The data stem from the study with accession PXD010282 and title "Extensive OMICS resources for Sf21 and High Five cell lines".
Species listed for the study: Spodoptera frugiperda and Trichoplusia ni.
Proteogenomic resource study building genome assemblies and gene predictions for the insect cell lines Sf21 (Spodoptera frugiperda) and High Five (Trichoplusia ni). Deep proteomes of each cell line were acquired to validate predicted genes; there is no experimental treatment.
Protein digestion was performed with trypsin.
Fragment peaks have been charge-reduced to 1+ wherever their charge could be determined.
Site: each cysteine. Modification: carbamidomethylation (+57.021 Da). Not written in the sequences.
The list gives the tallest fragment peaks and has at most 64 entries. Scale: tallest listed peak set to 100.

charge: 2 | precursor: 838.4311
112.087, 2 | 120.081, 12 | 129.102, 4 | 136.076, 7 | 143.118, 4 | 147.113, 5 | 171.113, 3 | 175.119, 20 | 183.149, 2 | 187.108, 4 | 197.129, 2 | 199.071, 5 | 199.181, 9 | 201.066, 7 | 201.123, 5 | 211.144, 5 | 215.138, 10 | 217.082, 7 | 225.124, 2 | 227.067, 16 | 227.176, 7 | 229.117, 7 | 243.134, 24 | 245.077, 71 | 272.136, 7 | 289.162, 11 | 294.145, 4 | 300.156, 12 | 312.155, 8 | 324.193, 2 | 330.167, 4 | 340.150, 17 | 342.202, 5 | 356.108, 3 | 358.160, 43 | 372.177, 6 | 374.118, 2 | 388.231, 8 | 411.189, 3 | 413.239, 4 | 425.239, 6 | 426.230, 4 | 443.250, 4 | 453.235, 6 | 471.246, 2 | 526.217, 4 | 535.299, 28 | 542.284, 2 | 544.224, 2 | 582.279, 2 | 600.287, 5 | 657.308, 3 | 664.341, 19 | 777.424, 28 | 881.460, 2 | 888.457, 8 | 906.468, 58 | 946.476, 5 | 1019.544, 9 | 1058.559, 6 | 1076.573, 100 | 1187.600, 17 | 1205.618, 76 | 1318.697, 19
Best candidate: EDLLEGIELEFVNR (0.99)
Molecular formula: C74H118N18O26; Calculated monoisotopic mass: 1674.8465 Da; Mass error: +0.7 ppm; Share of listed intensity explained: 89%; Bonds covered: 12 of 13; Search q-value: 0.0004; Order taken from the database: E1-D2
Fragment matches:
175.12: y1
289.16: y2
388.23: y3
535.30: y4
664.34: y5
777.42: y6
906.47: y7
1019.54: y8
1076.57: y9
1205.62: y10
1318.70: y11
245.08: b2
358.16: b3
471.25: b4
600.29: b5
657.31: b6
272.14: y2-NH3
888.46: y7-H2O
1058.56: y9-H2O
1187.60: y10-H2O
227.07: b2-H2O
340.15: b3-H2O
453.24: b4-H2O
582.28: b5-H2O
217.08: a2
330.17: a3
443.25: a4
143.12: internal GI-CO
171.11: internal GI
199.18: internal LL-CO
201.12: internal DL-CO
215.14: internal LE-CO
225.12: internal LE-H2O
227.18: internal LL
229.12: internal DL
243.13: internal LE
300.16: internal LEG
342.20: internal DLL
372.18: internal ELE
413.24: internal LLEG
112.09: imm R-NH3
120.08: imm F